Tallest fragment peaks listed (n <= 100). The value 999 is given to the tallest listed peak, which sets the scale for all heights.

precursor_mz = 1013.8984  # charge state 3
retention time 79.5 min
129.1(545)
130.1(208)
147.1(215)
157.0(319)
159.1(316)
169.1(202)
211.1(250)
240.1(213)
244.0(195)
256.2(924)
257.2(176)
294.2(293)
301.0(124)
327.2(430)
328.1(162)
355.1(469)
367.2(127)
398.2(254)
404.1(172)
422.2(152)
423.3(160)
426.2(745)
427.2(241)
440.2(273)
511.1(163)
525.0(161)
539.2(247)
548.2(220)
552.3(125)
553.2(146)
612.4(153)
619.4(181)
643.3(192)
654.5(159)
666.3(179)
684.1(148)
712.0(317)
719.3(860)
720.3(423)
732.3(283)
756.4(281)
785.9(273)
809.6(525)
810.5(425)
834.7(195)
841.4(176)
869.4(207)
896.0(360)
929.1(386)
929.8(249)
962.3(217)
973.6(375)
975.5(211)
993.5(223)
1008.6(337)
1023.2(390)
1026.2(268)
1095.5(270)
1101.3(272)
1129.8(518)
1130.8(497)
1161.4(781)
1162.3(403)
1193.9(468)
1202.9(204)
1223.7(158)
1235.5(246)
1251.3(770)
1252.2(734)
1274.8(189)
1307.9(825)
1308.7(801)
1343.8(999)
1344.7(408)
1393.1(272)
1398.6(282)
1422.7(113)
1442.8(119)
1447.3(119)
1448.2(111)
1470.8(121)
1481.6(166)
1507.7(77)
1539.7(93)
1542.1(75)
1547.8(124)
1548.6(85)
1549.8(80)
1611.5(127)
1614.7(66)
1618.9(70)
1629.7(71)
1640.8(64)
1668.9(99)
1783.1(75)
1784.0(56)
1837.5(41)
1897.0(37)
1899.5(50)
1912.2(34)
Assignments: a(2)+ or y(1)-H2O+ (129.1), y(1)+ (147.1), b(2)+ (157.0), b(3)+ (256.2), y(2)+ (294.2), b(4)+ (355.1), a(5)+ (398.2), y(3)+ (422.2), b(5)+ (426.2), b(5)+ isotope (427.2), b(6)+ (539.2), b(11)++ (548.2), b(13)++ (654.5), b(20)+++ (684.1), b(14)++ (712.0), y(6)+ (719.3), y(6)+ isotope (720.3), y(15)++ (809.6), y(23)+++ (834.7), y(25)+++ (896.0), y(26)+++ (929.1), b(11)+ or b(22)-H2O++ (1095.5), y(21)++ (1129.8), b(23)++ (1161.4), y(22)++ (1193.9), y(23)++ (1251.3), y(24)++ (1307.9), y(26)++ (1393.1), b(14)+ (1422.7), y(27)++ (1442.8), b(28)++ (1447.3)
ID: GVVVAIDKDVVLVDAGLK[Trimethyl]SESAIPAEQFK
Probability: 0.75
Lower-ranked matches: anything else - 0.25
Observed mass: 3038.673 Da

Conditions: The proteins underwent trypsin digestion. Data were collected with HCD fragmentation on Orbitrap Fusion. MS2 resolution: low (0.5 m/z tolerance).